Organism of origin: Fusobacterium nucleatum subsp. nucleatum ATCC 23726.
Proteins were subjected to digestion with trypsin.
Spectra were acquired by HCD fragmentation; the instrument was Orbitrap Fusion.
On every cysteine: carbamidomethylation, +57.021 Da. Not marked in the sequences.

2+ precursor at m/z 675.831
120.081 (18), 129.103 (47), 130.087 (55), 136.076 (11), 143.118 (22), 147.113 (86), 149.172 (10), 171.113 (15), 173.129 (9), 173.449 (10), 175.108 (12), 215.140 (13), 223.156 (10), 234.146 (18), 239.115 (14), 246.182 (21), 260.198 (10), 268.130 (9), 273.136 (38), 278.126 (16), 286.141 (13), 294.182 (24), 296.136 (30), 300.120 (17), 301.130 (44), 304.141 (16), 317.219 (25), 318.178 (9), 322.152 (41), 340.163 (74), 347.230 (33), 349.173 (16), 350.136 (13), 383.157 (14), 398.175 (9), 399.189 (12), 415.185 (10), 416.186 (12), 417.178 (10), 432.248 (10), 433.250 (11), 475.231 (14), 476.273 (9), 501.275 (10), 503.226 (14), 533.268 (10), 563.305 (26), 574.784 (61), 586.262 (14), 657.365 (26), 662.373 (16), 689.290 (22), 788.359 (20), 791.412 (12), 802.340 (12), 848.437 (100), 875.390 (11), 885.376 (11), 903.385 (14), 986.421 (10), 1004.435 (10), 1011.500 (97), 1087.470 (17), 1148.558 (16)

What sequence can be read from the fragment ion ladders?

The neutral mass of the precursor (m/z 675.831, 2+) is 1349.647 Da.

y ions read from the C-terminal end; the starting point is water plus a proton (19.018):
y1 147.113: +128.095 = K
y2 246.182: +99.069 = V
y3 347.230: +101.048 = T
y4 476.273: +129.043 = E
y5 563.305: +87.032 = S
y6 662.373: +99.068 = V
y7 791.412: +129.039 = E
y8 848.437: +57.025 = G
y9 1011.500: +163.063 = Y
y10 1148.558: +137.058 = H
Step from the final y ion to the whole peptide (MH+): 202.10 = tentatively A + M, or T + T, order unknown

In the b series, reading runs from the N-terminus and begins at a proton (1.007):
b 340.163: +339.156 = an unread stretch
b 503.226: +163.063 = Y
b 689.290: +186.064 = tentatively W, or A + D, or E + G, order unknown
b 788.359: +99.069 = V
b 875.390: +87.031 = S
b 1004.435: +129.045 = E
Final b -> MH+ less water: 328.21 = an unread stretch

From these steps alone: (202.10 Da)HYGEVSETVK.

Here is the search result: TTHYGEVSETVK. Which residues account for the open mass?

The gap of 202.10 is TT, calculated 202.095.
Calculated mass 1349.646 Da; observed 1349.647 Da.

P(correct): 0.99
Interpreted peaks:
- 848.437: y8
- 1011.500: y9
- 147.113: y1
- 340.163: b3
- 574.784: y10^2+
- 130.087: y1-17
- 129.103: y1-18
- 301.130: int(HY)
- 322.152: b3-18
- 273.136: int(HY-28)
- 347.230: y3
- 563.305: y5
- 689.290: b6
- 246.182: y2
- 788.359: b7
- 1087.470: b10-18
- 662.373: y6
- 1148.558: y10
- 475.231: a4
- 503.226: b4
- 239.115: int(TH)
- 286.141: int(GEV)
- 350.136: int(YGE)
- 175.108: a2
- 791.412: y7
- 136.076: Y immonium
- 875.390: b8
- 1004.435: b9
- 986.421: b9-18
- 476.273: y4
- 268.130: int(GEV-18)